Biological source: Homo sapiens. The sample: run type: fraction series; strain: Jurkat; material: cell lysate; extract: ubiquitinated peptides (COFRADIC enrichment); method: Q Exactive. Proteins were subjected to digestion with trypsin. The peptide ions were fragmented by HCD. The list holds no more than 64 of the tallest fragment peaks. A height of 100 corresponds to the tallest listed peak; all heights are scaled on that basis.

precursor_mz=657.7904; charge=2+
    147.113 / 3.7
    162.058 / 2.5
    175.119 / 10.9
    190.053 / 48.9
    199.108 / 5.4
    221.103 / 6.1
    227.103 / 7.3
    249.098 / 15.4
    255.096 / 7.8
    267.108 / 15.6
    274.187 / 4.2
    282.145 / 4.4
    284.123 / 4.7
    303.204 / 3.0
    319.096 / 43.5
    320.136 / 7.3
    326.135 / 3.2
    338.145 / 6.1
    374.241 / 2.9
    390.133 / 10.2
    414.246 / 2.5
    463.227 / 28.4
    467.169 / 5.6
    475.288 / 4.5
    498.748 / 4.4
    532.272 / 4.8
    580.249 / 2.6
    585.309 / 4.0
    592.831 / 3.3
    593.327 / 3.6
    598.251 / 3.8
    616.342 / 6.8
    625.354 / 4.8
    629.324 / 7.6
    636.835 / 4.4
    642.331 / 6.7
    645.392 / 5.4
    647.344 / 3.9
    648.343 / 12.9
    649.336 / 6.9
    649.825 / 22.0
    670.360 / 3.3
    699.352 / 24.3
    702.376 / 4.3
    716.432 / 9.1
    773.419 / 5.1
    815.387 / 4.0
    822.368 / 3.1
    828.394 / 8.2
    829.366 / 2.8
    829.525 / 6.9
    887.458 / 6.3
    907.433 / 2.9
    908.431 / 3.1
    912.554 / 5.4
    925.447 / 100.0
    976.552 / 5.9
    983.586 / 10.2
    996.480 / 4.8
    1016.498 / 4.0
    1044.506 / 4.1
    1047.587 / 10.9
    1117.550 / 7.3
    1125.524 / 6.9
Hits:
#1 [Acetyl]-M[Oxidation]EAPEGGGGGPAAR: confident
PTMs: acetylation on the N-terminus and oxidation on M1
Calculated mass: 1313.5670 Da
Precursor mass error: -0.6 ppm
Protein match: Cyclin-Q (CCNQ, Q8N1B3)
Precursor neutral mass: 1313.566 Da
Order taken from the database: P11-A13
What each peak is: 162.058 is a1 | 175.119 is y1 | 190.053 is b1 | 199.108 is internal PE-CO | 227.103 is internal PE | 255.096 is b2-CH4SO | 284.123 is internal PEG | 319.096 is b2 | 326.135 is b3-CH4SO | 390.133 is b3 | 414.246 is y4 | 463.227 is y11++ | 498.748 is y12++ | 585.309 is y7 | 642.331 is y8 | 699.352 is y9 | 828.394 is y10 | 907.433 is y11-H2O | 908.431 is y11-H2O iso1 | 925.447 is y11 | 996.480 is y12 | 1125.524 is y13